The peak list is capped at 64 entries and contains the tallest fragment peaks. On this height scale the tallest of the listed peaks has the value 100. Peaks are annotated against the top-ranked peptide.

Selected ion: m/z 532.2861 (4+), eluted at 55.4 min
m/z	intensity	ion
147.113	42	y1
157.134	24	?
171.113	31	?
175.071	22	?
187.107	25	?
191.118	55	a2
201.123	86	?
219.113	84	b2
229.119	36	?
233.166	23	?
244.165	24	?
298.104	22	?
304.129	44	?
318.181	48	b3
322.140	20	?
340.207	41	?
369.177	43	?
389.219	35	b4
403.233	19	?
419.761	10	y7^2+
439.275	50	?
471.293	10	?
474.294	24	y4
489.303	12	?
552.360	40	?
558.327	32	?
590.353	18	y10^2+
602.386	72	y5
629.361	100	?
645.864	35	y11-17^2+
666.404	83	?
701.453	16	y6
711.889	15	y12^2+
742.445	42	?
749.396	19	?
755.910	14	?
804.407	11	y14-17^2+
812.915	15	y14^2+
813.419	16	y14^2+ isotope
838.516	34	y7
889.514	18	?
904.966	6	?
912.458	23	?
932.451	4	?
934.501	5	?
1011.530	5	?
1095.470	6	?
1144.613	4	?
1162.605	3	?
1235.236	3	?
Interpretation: FAVALDSDQNNIHVKDIVK
Reliability: high, 99%
Mods: none; Formula: C94H152N26O30; Calculated mass: 2125.1168 Da; Precursor mass error: -0.7 ppm; Share of listed intensity explained: 36%; Bond coverage: 11 of 18; Species: Mus musculus; Neutral mass: 2125.115 Da

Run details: The sample derives from Mus musculus. Conditions of this sample: material: nuclear extract; extract: GFP-trap immunoprecipitate. Peptides were produced with trypsin as the protease. Precursors were fragmented using HCD; instrument: Q Exactive HF-X.